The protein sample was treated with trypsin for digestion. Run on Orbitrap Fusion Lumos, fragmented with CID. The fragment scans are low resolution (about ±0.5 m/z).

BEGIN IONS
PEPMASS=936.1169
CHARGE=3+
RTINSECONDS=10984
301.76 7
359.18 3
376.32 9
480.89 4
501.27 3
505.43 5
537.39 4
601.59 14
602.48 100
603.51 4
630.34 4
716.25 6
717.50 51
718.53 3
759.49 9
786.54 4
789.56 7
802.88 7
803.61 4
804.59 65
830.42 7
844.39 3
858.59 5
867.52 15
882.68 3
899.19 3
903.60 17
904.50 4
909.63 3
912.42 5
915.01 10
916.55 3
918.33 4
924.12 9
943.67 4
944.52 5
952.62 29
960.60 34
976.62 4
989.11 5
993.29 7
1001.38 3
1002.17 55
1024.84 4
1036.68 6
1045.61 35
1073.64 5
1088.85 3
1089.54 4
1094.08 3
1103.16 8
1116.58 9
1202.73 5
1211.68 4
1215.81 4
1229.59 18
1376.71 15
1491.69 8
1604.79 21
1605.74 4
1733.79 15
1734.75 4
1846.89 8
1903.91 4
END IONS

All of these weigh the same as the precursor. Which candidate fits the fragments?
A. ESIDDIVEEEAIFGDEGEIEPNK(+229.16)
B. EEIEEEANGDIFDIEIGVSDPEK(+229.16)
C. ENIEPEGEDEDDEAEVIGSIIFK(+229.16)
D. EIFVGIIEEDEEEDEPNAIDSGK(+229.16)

Answer: B, EEIEEEANGDIFDIEIGVSDPEK(+229.16). The number of matched b and y ions is 4 for A, 33 for B, 2 for C and 1 for D.

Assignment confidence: very strong, 99%
What each peak is: 301.76: y3(2+), 376.32: y1, 480.89: y7(2+), 501.27: b4, 505.43: y2, 537.39: y8(2+), 602.48: y3, 603.51: y3+i, 630.34: b5, 716.25: y11(2+), 717.50: y4, 718.53: y4+i, 759.49: b6, 786.54: y5-H2O, 789.56: y12(2+), 802.88: b14(2+), 804.59: y5, 830.42: b7, 858.59: b15-H2O(2+), 867.52: b15(2+), 903.60: y6, 904.50: y6+i, 915.01: b16-H2O(2+), 916.55: a8, 924.12: b16(2+), 944.52: b8, 952.62: b17(2+), 960.60: y7, 989.11: y16(2+), 1001.38: b9, 1002.17: b18(2+), 1024.84: y17(2+), 1036.68: b19-H2O(2+), 1045.61: b19(2+), 1073.64: y8, 1094.08: b20-H2O(2+), 1103.16: b20(2+), 1116.58: b10, 1202.73: y9, 1211.68: b11-H2O, 1229.59: b11, 1376.71: b12, 1491.69: b13, 1604.79: b14, 1605.74: b14+i, 1733.79: b15, 1734.75: b15+i, 1846.89: b16, 1903.91: b17